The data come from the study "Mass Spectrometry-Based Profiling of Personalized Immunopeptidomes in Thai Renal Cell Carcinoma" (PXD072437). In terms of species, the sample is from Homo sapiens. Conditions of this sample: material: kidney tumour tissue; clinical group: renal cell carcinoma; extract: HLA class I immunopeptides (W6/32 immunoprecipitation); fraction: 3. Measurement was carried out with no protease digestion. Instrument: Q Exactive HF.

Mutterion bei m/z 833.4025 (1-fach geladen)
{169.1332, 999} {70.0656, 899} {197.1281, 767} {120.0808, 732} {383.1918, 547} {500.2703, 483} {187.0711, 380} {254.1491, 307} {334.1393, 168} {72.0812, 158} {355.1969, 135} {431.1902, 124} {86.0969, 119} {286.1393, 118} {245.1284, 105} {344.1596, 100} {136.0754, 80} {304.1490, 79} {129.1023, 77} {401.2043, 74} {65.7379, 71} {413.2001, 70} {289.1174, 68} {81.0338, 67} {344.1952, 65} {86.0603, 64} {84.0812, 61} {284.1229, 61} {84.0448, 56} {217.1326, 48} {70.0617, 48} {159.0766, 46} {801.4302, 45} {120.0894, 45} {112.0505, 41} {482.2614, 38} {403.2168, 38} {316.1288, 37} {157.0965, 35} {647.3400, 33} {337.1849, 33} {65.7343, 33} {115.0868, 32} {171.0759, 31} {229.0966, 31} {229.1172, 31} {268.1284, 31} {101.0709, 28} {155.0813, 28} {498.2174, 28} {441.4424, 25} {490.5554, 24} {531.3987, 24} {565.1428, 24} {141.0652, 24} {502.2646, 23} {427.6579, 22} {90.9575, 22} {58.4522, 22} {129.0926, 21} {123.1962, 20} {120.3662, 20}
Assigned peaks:
| m/z | ion |
|---|---|
| 304.1490 | y3 +GEV |
| 403.2168 | y4 +V |
| 500.2703 | y5 +P |
| 647.3400 | y6 +F |
| 187.0711 | b2 +DA |
| 334.1393 | b3 +F |
| 431.1902 | b4 +P |
| 229.1172 | y2-H2O |
| 286.1393 | y3-H2O |
| 482.2614 | y5-H2O |
| 159.0766 | a2 |
| 254.1491 | int(PVG) |
| 344.1952 | int(FPV) |
| 383.1918 | int(PVGE) |
| 70.0656 | immonium P |
| 72.0812 | immonium V |
| 84.0448 | immonium E-H2O |
| 120.0808 | immonium F |
Peptide matches: {"DAFPVGEV": 0.98}
Mods: none
Formula: C38H56N8O13
Calculated monoisotopic mass: 832.3967 Da
Error: -1.8 ppm
Intensity explained: 53%
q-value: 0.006
Protein's organism: Homo sapiens